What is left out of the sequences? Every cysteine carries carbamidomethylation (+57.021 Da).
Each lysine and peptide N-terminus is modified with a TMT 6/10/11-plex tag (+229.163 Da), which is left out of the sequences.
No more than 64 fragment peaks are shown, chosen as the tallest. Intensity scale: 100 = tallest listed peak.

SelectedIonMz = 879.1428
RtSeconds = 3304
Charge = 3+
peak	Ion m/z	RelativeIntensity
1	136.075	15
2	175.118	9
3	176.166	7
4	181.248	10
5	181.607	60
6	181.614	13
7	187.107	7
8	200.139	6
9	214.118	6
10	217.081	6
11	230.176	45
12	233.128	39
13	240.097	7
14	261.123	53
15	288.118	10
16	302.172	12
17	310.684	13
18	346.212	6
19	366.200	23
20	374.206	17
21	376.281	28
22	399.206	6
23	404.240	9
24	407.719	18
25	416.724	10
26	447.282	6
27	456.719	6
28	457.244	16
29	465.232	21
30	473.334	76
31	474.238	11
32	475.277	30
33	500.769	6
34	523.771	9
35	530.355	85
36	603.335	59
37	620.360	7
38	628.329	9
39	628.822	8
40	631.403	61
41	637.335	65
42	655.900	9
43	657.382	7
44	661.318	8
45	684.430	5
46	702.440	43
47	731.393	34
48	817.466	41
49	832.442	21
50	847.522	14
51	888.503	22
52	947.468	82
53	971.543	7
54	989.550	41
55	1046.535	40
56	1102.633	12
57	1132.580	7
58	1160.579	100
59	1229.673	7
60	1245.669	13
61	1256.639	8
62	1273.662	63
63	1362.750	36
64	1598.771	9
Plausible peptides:
1) SSAQQTDVNLPYITADATGPK (0.99)
Modifications: only the fixed ones; Elemental formula: C109[13C]8H189N27[15N]2O39; Intensity explained: 69%; Bond coverage: 18 of 20; Taxon: Escherichia coli; Neutral mass: 2634.407 Da; Cleavage: one end was not made by the enzyme; Order not shown by the fragments: S1-S2, P11-Y12
Fragment ions: y1+ = 376.281; y2+ = 473.334; y3+ = 530.355; y4+ = 631.403; y5+ = 702.440; y6+ = 817.466; y7+ = 888.503; y8+ = 989.550; y9+ = 1102.633; y11+ = 1362.750; b2+ = 404.240; b3+ = 475.277; b4+ = 603.335; b5+ = 731.393; b6+ = 832.442; b7+ = 947.468; b8+ = 1046.535; b9+ = 1160.579; b10+ = 1273.662; y5-H2O+ = 684.430; y8-H2O+ = 971.543; b10-NH3+ = 1256.639; a3+ = 447.282; a9+ = 1132.580; a10+ = 1245.669; VN internal = 214.118; TD internal = 217.081; PY-CO internal = 233.128; PY internal = 261.123; TAD internal = 288.118; imm. Y = 136.075

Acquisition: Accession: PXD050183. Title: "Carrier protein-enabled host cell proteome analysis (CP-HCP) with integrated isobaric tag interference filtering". The sample was taken from Escherichia coli. Recorded for this sample: strain: DH5-alpha; material: cell lysate digest; medium: LB broth. Digestion protease: trypsin. MS/MS on Orbitrap Fusion, fragmentation by HCD.